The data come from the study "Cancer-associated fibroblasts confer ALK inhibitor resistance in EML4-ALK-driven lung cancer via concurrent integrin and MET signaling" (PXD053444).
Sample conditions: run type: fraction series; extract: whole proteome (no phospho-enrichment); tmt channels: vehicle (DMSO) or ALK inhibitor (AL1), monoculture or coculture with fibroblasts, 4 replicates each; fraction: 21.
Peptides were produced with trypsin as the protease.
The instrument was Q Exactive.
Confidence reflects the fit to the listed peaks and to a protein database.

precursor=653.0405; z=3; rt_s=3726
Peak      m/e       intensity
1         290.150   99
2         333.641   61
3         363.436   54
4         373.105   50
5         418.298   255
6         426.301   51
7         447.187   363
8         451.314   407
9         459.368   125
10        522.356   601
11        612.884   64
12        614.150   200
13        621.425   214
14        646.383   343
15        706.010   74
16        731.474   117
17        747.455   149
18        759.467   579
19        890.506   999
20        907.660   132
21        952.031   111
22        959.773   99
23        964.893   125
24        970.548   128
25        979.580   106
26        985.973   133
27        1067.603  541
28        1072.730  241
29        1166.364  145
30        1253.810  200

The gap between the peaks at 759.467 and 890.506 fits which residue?
Subtraction gives 131.039, which matches the residue mass of methionine (M) (131.040).

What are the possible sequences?
* (tmtpro)-INNLMPGYEVAK(tmtpro) (99%)

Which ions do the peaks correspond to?
418.298: b1, 447.187: int. PGYE, 451.314: y1, 522.356: y2, 621.425: y3, 646.383: b3, 731.474: a4, 759.467: b4, 890.506: b5, 970.548: y6, 1067.603: y7

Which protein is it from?
Ceramide glucosyltransferase (UGCG, Q16739), residues 125 to 136.

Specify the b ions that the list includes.
b1, b3, b4 and b5.